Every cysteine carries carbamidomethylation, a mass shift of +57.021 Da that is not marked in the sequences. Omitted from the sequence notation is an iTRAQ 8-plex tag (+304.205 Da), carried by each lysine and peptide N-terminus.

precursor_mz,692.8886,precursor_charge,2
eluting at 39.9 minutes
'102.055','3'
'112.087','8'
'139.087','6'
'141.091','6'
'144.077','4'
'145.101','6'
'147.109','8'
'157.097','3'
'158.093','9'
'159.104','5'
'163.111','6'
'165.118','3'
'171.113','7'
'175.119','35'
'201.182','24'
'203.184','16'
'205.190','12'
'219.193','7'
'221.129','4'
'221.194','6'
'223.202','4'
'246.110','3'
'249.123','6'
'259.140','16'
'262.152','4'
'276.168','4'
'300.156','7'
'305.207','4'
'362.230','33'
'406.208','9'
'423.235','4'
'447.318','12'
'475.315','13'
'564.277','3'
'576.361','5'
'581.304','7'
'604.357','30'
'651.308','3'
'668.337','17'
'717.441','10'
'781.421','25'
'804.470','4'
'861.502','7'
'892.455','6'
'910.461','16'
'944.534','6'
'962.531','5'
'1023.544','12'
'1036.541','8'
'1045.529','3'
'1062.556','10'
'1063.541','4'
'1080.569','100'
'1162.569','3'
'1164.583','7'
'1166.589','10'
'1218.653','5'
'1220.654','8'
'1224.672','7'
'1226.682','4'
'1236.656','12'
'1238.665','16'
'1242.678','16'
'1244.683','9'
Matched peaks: 102.06 E immonium, 112.09 R-NH3 immonium, 158.09 y1-NH3, 175.12 y1, 221.13 internal TF-CO, 246.11 internal SGT, 249.12 internal TF, 259.14 y2-NH3, 276.17 y2, 362.23 b1, 406.21 y3-NH3, 423.24 y3, 447.32 a2, 475.32 b2, 564.28 y5-NH3, 576.36 a3, 581.30 y5, 604.36 b3, 651.31 y6-NH3, 668.34 y6, 717.44 b4, 781.42 y7, 804.47 b5, 861.50 b6, 892.46 y8-H2O, 910.46 y8, 944.53 b7-H2O, 962.53 b7, 1023.54 y9
Top hit: GLEISGTFTR
Est. probability: 99%
Could also be: n/a
Molecular formula: C54[13C]7H101N16[15N]O19 | Error: -2.8 ppm | Explained intensity: 47% | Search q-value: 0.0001

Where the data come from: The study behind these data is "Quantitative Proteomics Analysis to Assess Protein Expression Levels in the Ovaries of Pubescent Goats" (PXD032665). The sample originates from Capra hircus. Recorded for this sample: strain: Anhui white goat; material: ovary; itraq mix: prepubertal and pubertal ovaries. Peptides were produced with trypsin as the protease. The instrument in this experiment was Q Exactive HF.